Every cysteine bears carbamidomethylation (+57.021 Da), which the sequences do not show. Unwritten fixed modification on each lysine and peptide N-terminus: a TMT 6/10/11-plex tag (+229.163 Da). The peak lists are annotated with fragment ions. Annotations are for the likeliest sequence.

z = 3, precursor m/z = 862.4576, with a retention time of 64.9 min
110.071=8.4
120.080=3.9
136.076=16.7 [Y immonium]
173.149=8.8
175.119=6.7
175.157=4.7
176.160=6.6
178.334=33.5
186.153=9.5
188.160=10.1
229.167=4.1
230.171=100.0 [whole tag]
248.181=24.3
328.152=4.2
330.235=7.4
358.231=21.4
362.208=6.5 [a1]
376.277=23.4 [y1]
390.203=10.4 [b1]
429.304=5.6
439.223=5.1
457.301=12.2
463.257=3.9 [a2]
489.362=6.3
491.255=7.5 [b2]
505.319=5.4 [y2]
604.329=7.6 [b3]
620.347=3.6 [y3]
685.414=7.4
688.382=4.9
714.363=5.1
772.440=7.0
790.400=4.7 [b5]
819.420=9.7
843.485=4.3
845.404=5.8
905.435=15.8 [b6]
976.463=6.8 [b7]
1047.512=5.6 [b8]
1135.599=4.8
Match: CTLADDAAYEVAVKDEK - 0.90
Calculated monoisotopic mass: 2584.3663 Da; Precursor error: -5.9 ppm; Intensity explained: 48%; Bonds covered: 10 of 16; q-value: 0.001; Protein: Myosin-binding protein C, fast-type (MYBPC2, Q14324); Species: Homo sapiens; Measured neutral mass: 2584.351 Da

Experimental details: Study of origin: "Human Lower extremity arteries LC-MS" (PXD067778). Taxon: Homo sapiens. Conditions of this sample: material: lower extremity artery. Cleavage enzyme: trypsin. MS instrument: TripleTOF 5600 | fragmentation: HCD.